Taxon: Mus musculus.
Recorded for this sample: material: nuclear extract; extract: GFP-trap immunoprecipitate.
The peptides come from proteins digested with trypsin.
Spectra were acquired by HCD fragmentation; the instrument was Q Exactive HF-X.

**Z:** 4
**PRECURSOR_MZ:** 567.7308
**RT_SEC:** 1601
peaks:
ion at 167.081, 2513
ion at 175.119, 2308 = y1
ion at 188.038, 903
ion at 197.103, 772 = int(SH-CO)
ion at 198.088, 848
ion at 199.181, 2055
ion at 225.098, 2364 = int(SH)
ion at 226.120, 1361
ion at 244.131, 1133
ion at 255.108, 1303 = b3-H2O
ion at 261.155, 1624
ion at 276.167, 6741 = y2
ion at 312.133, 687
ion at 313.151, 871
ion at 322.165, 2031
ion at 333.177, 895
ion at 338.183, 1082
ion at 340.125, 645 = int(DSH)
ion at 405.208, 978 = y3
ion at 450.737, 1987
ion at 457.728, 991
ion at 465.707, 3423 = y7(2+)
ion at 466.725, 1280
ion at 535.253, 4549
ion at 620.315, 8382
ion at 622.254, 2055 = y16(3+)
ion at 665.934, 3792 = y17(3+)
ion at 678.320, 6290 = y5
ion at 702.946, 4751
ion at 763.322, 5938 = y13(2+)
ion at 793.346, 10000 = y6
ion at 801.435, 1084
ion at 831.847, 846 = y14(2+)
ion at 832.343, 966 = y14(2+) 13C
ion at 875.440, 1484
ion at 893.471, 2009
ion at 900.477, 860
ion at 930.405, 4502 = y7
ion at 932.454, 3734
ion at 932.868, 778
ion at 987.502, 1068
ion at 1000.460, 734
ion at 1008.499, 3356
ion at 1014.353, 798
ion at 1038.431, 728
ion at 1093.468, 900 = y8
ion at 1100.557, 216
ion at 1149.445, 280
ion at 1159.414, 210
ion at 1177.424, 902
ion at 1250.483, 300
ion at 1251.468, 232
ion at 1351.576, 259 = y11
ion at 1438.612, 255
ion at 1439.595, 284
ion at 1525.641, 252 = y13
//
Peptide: GSQMDSHSSGSNYHDSWETR (prob. 0.99)
Modifications: none; Theoretical neutral mass: 2266.8934 Da; Error: +0.3 ppm; Bonds covered: 12 of 19; Protein match: Zinc finger CCCH domain-containing protein 13 (Zc3h13, E9Q784); Species: Mus musculus; Precursor neutral mass: 2266.894 Da; Stretches of unproven order: G1-Q3, D5-S6, G10-N12, S16-W17